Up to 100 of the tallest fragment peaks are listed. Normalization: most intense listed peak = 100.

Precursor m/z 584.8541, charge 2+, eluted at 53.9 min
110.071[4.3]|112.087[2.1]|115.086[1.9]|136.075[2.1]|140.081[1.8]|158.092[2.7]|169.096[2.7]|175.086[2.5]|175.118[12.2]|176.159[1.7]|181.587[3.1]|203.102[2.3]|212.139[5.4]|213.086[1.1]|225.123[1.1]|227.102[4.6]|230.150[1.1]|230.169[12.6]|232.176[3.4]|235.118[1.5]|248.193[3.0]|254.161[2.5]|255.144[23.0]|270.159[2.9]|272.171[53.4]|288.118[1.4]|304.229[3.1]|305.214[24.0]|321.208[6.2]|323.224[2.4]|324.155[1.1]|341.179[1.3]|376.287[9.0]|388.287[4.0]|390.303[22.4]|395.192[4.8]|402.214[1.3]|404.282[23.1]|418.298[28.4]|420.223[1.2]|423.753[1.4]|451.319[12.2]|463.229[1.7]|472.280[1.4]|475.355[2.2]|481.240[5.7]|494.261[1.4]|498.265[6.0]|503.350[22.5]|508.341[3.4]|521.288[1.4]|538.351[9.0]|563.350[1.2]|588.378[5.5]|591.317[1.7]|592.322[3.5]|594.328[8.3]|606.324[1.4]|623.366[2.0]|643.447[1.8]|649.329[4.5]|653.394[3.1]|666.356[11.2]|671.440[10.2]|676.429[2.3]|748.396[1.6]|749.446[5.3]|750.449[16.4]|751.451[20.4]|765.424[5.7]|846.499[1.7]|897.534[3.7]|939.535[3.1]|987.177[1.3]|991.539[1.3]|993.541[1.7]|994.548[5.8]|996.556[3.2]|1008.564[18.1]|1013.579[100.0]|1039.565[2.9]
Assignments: 175.118 = y1 +R | 272.171 = y2 +P | 498.265 = y4 +PE | 666.356 = y6 +PA | 765.424 = y7 +V | 404.282 = b1 +(+304.21)-V | 503.350 = b2 +V | 671.440 = b4 +PA | 897.534 = b6 +PE | 158.092 = y1-NH3 | 254.161 = y2-H2O | 255.144 = y2-NH3 | 481.240 = y4-NH3 | 649.329 = y6-NH3 | 748.396 = y7-NH3 | 376.287 = a1 | 475.355 = a2 | 643.447 = a4 | 324.155 = int(PEP) | 395.192 = int(PAPE) | 112.087 = imm. R-NH3 | 305.214 = whole tag
Peptide: (+304.21)-VVPAPEPR
Estimated probability: 95%
Mods: a TMTpro tag on the N-terminus
Theoretical neutral mass: 1167.6936 Da
Error: -0.0 ppm
Intensity explained: 38%
Cleavages seen: 5 of 7
Taxon: Mus musculus
Residues whose order the peaks leave open: P3-A4, P5-E6

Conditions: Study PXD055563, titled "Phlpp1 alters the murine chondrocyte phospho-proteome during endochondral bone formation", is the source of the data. The sample material stems from Mus musculus. Experimental condition: material: chondrocytes; extract: total protein (unenriched); fraction: 02. Proteins were subjected to digestion with trypsin. Analysis was carried out on Orbitrap Fusion Lumos.